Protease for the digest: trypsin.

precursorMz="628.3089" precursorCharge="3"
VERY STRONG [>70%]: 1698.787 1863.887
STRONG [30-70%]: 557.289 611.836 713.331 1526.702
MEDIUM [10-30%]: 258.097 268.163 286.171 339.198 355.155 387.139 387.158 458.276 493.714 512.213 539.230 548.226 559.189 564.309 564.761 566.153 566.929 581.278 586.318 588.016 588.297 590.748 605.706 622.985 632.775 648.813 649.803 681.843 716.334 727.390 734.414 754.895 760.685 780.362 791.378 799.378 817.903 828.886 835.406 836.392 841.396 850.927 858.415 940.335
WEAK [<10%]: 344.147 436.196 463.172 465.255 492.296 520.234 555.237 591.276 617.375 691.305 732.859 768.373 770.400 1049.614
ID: ALTATEGDM[Oxidation]DKAVEFLR 90%
Mods: oxidation on M9
Chemical formula: C80H131N21O29S
Calculated monoisotopic mass: 1881.9142 Da
Mass error: -5.0 ppm
Cleavages seen: 7 of 16
Observed mass: 1881.905 Da
Peak assignments: 268.163: b3-H2O, 286.171: b3, 339.198: b4-H2O, 564.309: y4, 566.929: y15 3+, 648.813: y11 2+, 713.331: y12 2+, 734.414: y6, 799.378: y14 2+, 1526.702: y13, 1698.787: y15